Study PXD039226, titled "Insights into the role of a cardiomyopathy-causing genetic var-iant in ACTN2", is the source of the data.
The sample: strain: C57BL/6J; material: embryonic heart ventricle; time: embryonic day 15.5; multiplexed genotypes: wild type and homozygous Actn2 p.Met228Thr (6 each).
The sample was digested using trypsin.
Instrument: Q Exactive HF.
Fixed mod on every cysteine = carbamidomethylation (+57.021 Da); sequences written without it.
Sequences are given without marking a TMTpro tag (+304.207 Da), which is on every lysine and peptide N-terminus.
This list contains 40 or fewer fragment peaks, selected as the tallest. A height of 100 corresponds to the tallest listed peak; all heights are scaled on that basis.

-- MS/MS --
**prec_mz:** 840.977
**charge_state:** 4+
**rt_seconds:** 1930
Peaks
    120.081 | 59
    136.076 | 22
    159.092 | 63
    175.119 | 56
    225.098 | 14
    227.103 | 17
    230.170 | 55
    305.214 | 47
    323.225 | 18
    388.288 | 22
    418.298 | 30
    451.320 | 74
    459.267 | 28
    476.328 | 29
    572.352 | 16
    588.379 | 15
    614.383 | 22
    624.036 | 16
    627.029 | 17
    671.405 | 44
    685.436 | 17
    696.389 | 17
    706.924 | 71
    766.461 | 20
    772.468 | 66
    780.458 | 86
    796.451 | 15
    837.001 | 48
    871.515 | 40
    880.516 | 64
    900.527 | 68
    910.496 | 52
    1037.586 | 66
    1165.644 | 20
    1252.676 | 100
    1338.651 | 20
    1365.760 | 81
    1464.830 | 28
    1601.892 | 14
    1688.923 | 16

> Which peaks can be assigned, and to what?
175.12 y1, 459.27 y4, 572.35 y5, 685.44 y6, 772.47 y7, 900.53 y8, 1037.59 y9, 1165.64 y10, 1252.68 y11, 1365.76 y12, 1464.83 y13, 1601.89 y14, 1688.92 y15, 418.30 b1, 476.33 b3(2+), 614.38 b5(2+), 671.41 b6(2+), 706.92 b7(2+), 780.46 b8(2+), 837.00 b9(2+), 880.52 b10(2+), 871.52 b10-H2O(2+), 225.10 internal-SH, 120.08 immonium F, 305.21 intact tag

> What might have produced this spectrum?
ITKFENAFLSHVISQHQSLLGNIR
Reliability: secure
Alternative assignments: none found